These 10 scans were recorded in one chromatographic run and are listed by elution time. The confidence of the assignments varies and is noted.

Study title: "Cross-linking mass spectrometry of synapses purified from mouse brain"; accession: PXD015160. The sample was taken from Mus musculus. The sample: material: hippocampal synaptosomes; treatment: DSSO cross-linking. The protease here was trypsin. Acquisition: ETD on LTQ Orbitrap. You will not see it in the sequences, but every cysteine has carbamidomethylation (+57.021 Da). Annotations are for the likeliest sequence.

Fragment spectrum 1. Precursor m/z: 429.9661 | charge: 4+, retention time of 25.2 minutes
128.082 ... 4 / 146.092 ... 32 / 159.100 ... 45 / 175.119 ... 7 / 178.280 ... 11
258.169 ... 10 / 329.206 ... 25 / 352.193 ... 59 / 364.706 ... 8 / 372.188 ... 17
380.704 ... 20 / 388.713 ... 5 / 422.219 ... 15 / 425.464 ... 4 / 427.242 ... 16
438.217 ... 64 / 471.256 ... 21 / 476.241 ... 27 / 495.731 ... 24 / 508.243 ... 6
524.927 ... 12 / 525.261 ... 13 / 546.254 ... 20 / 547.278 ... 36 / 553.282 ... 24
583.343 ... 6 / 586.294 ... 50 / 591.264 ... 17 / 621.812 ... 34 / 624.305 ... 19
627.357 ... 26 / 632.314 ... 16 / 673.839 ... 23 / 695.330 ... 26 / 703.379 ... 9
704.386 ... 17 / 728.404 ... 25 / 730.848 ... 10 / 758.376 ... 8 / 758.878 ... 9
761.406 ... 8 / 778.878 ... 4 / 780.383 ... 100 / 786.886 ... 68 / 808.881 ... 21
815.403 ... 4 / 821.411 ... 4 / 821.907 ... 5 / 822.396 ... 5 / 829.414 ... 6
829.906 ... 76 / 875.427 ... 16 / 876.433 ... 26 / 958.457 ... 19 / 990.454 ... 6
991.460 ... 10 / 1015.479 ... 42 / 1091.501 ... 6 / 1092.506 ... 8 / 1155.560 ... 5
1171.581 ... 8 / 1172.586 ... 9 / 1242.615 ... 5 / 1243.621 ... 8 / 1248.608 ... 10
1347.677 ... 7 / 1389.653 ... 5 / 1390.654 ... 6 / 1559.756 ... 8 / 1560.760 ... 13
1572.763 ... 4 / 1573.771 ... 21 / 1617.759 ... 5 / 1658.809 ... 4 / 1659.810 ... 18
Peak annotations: [(146.092, "c1+"), (159.100, "z1+"), (175.119, "y1+"), (258.169, "z2+"), (329.206, "z3+"), (352.193, "z6++"), (364.706, "c6++"), (372.188, "c3+"), (380.704, "z7++"), (422.219, "c7++"), (438.217, "z8++"), (471.256, "c4+"), (476.241, "z4+"), (495.731, "z9++"), (508.243, "c9++"), (524.927, "z14+++"), (525.261, "z14+++ isotope"), (546.254, "z10++"), (547.278, "z5+"), (586.294, "c10++"), (621.812, "c11++"), (624.305, "z11++"), (627.357, "c5+"), (673.839, "z12++"), (695.330, "c12++"), (703.379, "z6+"), (704.386, "z6+H+"), (728.404, "c6+"), (730.848, "c13++"), (761.406, "z7+H+"), (780.383, "c14++"), (786.886, "z14++"), (875.427, "z8+"), (876.433, "z8+H+"), (958.457, "c8+"), (990.454, "z9+"), (991.460, "z9+H+"), (1015.479, "c9+"), (1091.501, "z10+"), (1092.506, "z10+H+"), (1171.581, "c10+"), (1172.586, "c10+ isotope"), (1242.615, "c11+"), (1243.621, "c11+ isotope"), (1248.608, "z11+H+"), (1347.677, "z12+H+"), (1389.653, "c12+"), (1390.654, "c12+ isotope"), (1559.756, "c14+"), (1560.760, "c14+ isotope"), (1572.763, "z14+"), (1573.771, "z14+H+")]
Candidate: QEPVRTDDGRAM(+15.99)AVR
Chance of being right: 99%

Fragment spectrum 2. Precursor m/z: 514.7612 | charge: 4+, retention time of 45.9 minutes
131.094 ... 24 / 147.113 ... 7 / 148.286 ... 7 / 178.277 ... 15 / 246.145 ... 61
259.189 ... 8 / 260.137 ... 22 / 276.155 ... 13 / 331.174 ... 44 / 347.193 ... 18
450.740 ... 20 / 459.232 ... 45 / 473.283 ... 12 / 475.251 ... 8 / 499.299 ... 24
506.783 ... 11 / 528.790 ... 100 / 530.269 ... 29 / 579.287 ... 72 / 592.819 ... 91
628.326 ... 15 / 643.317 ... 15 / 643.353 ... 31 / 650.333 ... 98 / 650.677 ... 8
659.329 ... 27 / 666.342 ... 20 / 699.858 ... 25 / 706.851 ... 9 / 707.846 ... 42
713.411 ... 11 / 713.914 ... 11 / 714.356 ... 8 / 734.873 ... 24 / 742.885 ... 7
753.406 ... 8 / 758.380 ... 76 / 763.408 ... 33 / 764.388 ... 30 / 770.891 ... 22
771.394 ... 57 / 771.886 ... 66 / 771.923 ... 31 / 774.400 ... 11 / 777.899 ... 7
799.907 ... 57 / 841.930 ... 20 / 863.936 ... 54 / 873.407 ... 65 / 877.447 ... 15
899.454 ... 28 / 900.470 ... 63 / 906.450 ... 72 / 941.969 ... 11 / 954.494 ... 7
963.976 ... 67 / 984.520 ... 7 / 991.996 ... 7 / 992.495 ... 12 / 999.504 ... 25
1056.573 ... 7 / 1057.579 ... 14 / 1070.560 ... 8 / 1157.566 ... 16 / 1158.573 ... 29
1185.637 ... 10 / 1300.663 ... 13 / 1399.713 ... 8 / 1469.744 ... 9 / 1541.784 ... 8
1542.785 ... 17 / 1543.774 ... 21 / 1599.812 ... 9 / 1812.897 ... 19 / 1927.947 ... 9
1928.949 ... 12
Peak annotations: [(131.094, "z1+"), (147.113, "y1+"), (246.145, "c2+"), (260.137, "z2+"), (276.155, "y2+"), (331.174, "z3+"), (347.193, "y3+"), (450.740, "c7++"), (459.232, "z4+"), (475.251, "y4+"), (499.299, "c4+"), (528.790, "c8++"), (530.269, "z5+"), (579.287, "z10++"), (592.819, "c9++"), (643.317, "z11++"), (643.353, "z6+"), (650.333, "c10++"), (659.329, "c5+"), (699.858, "z12++"), (707.846, "c11++"), (758.380, "z7+"), (764.388, "c12++"), (774.400, "y7+"), (799.907, "c13++"), (863.936, "c14++"), (873.407, "z8+"), (899.454, "c15++"), (900.470, "c7+"), (906.450, "z15++"), (963.976, "c16++"), (1056.573, "c8+"), (1157.566, "z10+"), (1158.573, "z10+H+"), (1399.713, "z12+H+"), (1812.897, "z15+H+")]
Candidate: VERPCLQRQDDIAQAEK
Chance of being right: 99%

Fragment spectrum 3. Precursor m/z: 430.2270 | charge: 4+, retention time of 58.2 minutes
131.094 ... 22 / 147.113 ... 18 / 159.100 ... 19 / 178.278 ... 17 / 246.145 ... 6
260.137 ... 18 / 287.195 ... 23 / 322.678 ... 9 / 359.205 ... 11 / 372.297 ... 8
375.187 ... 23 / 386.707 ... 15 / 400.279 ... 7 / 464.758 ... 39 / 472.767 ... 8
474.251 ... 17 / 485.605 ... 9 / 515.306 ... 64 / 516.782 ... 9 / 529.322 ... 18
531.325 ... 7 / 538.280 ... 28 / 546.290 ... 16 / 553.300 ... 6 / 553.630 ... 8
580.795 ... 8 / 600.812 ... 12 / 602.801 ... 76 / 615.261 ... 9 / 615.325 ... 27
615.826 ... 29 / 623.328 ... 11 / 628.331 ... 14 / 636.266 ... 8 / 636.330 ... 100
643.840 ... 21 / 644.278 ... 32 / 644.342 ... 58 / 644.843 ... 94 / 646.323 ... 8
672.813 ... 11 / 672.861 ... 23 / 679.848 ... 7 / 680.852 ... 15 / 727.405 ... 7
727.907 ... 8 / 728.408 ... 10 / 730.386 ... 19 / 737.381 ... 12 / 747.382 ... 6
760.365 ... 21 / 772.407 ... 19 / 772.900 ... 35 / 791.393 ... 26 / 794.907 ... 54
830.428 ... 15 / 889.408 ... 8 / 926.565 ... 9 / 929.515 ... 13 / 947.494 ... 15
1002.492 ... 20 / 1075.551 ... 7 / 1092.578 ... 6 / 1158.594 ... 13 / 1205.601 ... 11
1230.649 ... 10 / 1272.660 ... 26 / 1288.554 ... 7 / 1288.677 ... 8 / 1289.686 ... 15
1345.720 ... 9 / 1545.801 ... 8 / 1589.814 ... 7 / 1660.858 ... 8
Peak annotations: [(131.094, "z1+"), (147.113, "y1+"), (246.145, "c2+"), (260.137, "z2+"), (322.678, "z5++"), (359.205, "z3+"), (375.187, "c3+"), (386.707, "z6++"), (464.758, "z7++"), (474.251, "c4+"), (515.306, "z4+"), (531.325, "y4+"), (538.280, "c9++"), (546.290, "z8++"), (602.801, "c10++"), (623.328, "z10++"), (628.331, "c6+"), (644.342, "z5+"), (672.861, "z11++"), (680.852, "c11++"), (730.386, "c12++"), (737.381, "z12++"), (772.407, "z6+"), (791.393, "c7+"), (794.907, "c13++"), (929.515, "z7+H+"), (947.494, "c8+"), (1075.551, "c9+"), (1092.578, "z8+H+"), (1345.720, "z11+H+")]
Candidate: DLEVPGYRQERVEK
Chance of being right: 99%

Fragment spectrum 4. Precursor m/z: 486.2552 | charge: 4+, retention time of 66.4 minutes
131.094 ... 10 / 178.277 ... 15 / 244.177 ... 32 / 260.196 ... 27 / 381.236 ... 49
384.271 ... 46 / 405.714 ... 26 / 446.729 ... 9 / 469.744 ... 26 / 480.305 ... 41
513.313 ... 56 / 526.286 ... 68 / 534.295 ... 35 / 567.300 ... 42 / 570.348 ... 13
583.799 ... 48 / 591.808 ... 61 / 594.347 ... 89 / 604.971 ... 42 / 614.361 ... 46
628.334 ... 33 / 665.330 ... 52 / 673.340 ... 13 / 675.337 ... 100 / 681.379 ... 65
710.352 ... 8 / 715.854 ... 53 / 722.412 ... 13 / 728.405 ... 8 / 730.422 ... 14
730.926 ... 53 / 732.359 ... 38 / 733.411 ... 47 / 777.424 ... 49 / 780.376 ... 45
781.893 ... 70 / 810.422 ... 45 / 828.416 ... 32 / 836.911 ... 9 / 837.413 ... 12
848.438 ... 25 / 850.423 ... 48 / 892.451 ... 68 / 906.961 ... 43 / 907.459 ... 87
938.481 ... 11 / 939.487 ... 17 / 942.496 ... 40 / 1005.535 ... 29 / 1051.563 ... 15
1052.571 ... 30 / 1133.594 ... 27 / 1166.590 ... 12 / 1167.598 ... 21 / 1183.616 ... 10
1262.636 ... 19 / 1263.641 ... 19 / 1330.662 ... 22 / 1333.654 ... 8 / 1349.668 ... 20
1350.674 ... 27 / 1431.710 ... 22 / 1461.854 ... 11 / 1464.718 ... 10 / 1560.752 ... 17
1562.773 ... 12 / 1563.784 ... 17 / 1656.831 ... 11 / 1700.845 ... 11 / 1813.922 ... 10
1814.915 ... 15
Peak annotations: -
Candidate: no confident match

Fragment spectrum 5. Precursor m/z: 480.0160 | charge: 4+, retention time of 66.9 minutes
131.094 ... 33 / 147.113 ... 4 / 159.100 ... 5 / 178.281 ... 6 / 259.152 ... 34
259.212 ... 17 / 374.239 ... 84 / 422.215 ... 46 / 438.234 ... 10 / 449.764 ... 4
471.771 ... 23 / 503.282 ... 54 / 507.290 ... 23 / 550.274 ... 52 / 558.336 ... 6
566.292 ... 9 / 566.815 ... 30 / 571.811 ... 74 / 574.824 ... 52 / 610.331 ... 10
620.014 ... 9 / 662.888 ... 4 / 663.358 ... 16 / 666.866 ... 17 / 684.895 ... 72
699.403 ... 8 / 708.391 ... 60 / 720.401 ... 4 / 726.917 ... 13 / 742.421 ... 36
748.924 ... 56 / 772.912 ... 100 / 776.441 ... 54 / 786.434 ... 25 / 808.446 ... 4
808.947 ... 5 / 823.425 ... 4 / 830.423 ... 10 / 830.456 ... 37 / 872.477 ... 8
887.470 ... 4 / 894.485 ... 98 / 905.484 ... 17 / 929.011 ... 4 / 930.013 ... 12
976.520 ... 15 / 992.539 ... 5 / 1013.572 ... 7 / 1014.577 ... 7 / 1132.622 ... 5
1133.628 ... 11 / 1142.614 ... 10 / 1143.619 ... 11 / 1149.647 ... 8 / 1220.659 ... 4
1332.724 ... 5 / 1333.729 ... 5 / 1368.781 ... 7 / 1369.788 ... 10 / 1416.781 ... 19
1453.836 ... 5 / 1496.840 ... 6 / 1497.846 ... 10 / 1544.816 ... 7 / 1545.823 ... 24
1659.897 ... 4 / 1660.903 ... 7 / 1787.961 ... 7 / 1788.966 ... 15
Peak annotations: [(131.094, "z1+"), (147.113, "y1+"), (259.152, "z2+"), (259.212, "c2+"), (374.239, "c3+"), (422.215, "z3+"), (438.234, "y3+"), (471.771, "c8++"), (503.282, "c4+"), (507.290, "c9++"), (550.274, "z4+"), (566.292, "y4+"), (566.815, "z9++"), (571.811, "c10++"), (610.331, "z10++"), (663.358, "z5+"), (684.895, "c12++"), (699.403, "c6+"), (708.391, "z12++"), (748.924, "c13++"), (772.912, "z13++"), (776.441, "z6+"), (786.434, "c7+"), (830.423, "z14++"), (830.456, "c14++"), (894.485, "c15++"), (905.484, "z7+"), (976.520, "z8+"), (992.539, "y8+"), (1013.572, "c9+"), (1014.577, "c9+ isotope"), (1132.622, "z9+"), (1133.628, "z9+H+"), (1142.614, "c10+"), (1143.619, "c10+ isotope"), (1220.659, "z10+H+"), (1332.724, "y11+"), (1333.729, "y11+ isotope"), (1368.781, "c12+"), (1369.788, "c12+ isotope"), (1416.781, "z12+H+"), (1496.840, "c13+"), (1497.846, "c13+ isotope"), (1544.816, "z13+"), (1545.823, "z13+H+"), (1659.897, "c14+"), (1660.903, "c14+ isotope"), (1787.961, "c15+")]
Candidate: KIDEVPSRAELIQYQK
Chance of being right: 99%

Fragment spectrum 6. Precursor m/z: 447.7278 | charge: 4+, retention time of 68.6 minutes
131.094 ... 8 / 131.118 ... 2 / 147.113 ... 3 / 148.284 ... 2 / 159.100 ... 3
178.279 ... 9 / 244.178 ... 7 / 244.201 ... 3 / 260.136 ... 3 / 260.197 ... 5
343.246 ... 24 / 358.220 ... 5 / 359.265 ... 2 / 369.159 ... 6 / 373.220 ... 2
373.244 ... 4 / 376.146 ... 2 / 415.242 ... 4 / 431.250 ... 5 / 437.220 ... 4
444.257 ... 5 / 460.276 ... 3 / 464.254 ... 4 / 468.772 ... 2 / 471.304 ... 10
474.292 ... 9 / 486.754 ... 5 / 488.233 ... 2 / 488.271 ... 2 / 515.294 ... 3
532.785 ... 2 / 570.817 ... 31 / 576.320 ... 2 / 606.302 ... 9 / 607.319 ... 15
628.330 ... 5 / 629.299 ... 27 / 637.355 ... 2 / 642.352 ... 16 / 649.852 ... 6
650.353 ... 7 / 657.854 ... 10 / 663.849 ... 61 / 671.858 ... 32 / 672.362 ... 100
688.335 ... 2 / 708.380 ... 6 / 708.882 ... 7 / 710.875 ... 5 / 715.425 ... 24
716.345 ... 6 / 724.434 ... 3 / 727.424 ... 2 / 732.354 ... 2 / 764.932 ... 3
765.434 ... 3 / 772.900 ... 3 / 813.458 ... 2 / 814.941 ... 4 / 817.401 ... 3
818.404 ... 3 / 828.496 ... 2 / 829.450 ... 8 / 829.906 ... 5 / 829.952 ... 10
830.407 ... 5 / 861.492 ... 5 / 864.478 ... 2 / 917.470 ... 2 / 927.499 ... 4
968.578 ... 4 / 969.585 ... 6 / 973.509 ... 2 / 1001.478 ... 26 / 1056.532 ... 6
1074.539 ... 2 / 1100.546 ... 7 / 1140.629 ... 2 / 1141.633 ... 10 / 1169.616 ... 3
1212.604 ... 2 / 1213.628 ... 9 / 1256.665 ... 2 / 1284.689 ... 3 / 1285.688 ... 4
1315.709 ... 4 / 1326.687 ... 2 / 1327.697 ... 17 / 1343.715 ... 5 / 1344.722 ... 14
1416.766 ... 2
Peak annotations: [(131.094, "z1+"), (147.113, "y1+"), (244.178, "z2+"), (260.197, "y2+"), (358.220, "z3+"), (369.159, "c3+"), (415.242, "z4+"), (437.220, "z8++"), (486.754, "z9++"), (606.302, "c11++"), (710.875, "z13++"), (716.345, "c13++"), (817.401, "c7+"), (818.404, "c7+ isotope"), (829.906, "c15++"), (830.407, "c15++ isotope"), (973.509, "z9+H+"), (1074.539, "c10+")]
Candidate: MGYTPLHVASHYGNIK
Chance of being right: 90%

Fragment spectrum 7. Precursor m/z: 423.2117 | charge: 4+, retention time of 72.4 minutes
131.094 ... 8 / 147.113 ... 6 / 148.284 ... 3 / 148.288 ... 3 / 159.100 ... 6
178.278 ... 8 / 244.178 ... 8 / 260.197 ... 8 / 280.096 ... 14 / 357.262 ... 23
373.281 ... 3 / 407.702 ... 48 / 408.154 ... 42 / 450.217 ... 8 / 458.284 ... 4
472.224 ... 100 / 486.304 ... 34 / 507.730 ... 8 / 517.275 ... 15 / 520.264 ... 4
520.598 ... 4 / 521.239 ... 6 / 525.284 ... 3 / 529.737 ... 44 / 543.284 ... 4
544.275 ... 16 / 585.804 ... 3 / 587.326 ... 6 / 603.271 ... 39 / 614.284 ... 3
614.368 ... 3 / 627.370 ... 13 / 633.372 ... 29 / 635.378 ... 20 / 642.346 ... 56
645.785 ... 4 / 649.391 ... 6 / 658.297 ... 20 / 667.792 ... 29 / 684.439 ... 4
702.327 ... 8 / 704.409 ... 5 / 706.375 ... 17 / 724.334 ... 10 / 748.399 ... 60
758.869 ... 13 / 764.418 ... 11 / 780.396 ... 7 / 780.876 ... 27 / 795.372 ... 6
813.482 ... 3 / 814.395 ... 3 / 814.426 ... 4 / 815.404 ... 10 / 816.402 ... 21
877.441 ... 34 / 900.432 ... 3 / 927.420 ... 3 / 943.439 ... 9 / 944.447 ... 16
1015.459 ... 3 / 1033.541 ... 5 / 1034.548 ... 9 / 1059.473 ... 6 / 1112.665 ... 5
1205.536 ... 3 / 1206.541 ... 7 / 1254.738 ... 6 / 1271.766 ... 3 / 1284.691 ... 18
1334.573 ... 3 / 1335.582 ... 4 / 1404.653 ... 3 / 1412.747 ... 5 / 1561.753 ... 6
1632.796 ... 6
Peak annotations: [(131.094, "z1+"), (147.113, "y1+"), (244.178, "z2+"), (260.197, "y2+"), (280.096, "c2+"), (357.262, "z3+"), (373.281, "y3+"), (407.702, "c6++"), (408.154, "c3+"), (472.224, "c7++"), (486.304, "z4+"), (517.275, "z8++"), (520.264, "z12+++"), (520.598, "z12+++ isotope"), (521.239, "c4+"), (529.737, "c8++"), (585.804, "z9++"), (603.271, "c9++"), (633.372, "z5+"), (642.346, "z10++"), (649.391, "y5+"), (658.297, "c5+"), (667.792, "c10++"), (706.375, "z11++"), (724.334, "c11++"), (748.399, "z6+"), (764.418, "y6+"), (780.876, "c12++"), (814.395, "c6+"), (877.441, "z7+"), (943.439, "c7+"), (1033.541, "z8+"), (1034.548, "z8+H+"), (1205.536, "c9+"), (1284.691, "z10+H+"), (1334.573, "c10+"), (1335.582, "c10+ isotope"), (1412.747, "z11+H+")]
Candidate: DM(+15.99)QLHREDFEIIK
Chance of being right: 99%

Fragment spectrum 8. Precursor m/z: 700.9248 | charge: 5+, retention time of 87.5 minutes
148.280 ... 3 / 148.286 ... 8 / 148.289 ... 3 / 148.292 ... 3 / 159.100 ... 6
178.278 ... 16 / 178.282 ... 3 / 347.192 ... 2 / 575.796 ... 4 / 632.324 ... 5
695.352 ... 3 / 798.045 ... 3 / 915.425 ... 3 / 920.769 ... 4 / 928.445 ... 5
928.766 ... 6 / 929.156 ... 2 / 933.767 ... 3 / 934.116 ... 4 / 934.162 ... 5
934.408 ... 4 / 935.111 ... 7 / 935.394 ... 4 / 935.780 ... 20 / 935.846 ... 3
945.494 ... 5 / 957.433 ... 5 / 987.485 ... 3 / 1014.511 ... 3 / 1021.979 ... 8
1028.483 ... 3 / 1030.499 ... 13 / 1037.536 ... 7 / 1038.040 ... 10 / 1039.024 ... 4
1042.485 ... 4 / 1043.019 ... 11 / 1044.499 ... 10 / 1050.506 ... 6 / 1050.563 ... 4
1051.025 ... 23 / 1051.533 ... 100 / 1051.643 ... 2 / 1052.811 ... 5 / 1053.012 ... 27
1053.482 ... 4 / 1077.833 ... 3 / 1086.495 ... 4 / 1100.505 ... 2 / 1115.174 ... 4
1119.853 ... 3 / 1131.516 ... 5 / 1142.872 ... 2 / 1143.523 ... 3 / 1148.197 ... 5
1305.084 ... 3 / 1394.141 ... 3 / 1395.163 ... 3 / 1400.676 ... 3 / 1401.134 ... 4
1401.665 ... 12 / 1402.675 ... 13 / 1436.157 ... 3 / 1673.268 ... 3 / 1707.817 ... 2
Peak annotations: [(159.100, "z1+"), (347.192, "c3+"), (632.324, "c6+"), (798.045, "z21+++"), (957.433, "z25+++"), (1115.174, "c30+++"), (1131.516, "c20++")]
Candidate: EVTLDGSFEDTGNTEREHQVCVSEIHAVADR
Chance of being right: 60%

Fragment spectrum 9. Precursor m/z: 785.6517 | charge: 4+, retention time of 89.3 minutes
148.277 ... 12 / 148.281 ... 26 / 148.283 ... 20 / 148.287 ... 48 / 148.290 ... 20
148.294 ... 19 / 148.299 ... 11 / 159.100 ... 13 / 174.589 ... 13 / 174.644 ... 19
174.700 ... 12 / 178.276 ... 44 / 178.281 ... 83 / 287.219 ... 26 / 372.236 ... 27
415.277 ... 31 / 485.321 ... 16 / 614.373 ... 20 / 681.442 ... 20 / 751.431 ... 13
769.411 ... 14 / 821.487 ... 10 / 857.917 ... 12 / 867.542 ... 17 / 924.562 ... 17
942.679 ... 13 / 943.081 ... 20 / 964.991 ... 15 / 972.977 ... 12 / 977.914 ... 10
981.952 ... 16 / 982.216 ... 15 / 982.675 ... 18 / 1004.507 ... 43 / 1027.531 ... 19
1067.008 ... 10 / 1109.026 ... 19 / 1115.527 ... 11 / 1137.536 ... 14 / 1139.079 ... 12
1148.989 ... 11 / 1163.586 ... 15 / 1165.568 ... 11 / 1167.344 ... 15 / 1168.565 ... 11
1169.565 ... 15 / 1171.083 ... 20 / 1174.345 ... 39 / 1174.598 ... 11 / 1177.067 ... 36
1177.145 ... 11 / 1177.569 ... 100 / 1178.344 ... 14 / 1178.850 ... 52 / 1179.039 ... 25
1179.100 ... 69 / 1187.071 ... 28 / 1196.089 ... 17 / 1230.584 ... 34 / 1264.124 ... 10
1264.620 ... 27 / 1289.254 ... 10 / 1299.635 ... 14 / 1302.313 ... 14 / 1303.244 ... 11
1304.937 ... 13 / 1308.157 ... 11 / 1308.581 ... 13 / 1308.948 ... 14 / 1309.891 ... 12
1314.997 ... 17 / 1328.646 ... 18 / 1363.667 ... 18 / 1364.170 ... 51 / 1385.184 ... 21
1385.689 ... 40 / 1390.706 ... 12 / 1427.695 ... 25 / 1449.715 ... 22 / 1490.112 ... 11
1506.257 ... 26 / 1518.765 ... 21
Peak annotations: [(287.219, "c2+"), (372.236, "z3+"), (415.277, "c3+"), (485.321, "z4+"), (614.373, "c5+"), (681.442, "z6+"), (751.431, "c6+"), (857.917, "c14++"), (867.542, "z8+"), (924.562, "z9+"), (1109.026, "c18++"), (1137.536, "c19++"), (1187.071, "c20++"), (1230.584, "c21++"), (1264.124, "z22++"), (1264.620, "z22++ isotope"), (1299.635, "z23++"), (1328.646, "c23++"), (1363.667, "z24++"), (1364.170, "z24++ isotope"), (1385.184, "c24++"), (1385.689, "c24++ isotope"), (1427.695, "z25++")]
Candidate: LRQQAHREESSPDYNPYQGVSVPLQLK
Chance of being right: 90%

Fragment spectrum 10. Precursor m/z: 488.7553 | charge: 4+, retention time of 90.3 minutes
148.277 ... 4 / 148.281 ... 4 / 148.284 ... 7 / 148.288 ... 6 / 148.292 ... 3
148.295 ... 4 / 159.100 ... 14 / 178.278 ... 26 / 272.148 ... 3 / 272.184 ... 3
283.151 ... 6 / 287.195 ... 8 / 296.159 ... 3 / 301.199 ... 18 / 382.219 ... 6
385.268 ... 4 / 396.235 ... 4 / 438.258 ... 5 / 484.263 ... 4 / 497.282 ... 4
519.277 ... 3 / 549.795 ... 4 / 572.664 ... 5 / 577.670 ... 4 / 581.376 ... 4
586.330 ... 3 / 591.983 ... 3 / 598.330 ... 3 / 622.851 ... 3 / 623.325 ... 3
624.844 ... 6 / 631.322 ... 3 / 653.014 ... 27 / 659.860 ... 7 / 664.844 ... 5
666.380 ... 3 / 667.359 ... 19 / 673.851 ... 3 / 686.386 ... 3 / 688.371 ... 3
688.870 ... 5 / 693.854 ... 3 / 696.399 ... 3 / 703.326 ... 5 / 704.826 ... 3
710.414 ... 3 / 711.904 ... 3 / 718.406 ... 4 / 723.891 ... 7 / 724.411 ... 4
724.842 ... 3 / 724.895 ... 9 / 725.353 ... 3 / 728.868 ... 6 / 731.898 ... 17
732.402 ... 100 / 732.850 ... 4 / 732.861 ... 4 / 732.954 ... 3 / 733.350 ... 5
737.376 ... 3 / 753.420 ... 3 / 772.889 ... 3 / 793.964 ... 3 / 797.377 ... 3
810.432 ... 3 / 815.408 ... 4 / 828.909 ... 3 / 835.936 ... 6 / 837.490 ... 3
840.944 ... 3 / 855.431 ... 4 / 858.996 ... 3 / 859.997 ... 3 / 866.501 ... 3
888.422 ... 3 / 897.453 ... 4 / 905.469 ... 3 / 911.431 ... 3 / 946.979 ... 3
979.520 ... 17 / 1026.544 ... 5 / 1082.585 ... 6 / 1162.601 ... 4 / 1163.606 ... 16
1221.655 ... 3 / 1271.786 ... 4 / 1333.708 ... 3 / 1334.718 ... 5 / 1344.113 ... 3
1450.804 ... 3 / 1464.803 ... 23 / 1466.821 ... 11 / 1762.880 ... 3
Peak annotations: [(159.100, "z1+"), (272.184, "z2+"), (283.151, "c3+"), (396.235, "c4+"), (497.282, "c5+"), (549.795, "z10++"), (598.330, "c6+"), (693.854, "c13++"), (728.868, "z13++"), (772.889, "c15++"), (835.936, "z15++"), (855.431, "c8+")]
Candidate: GAHLTTQEM(+15.99)LSALASHIR
Chance of being right: 90%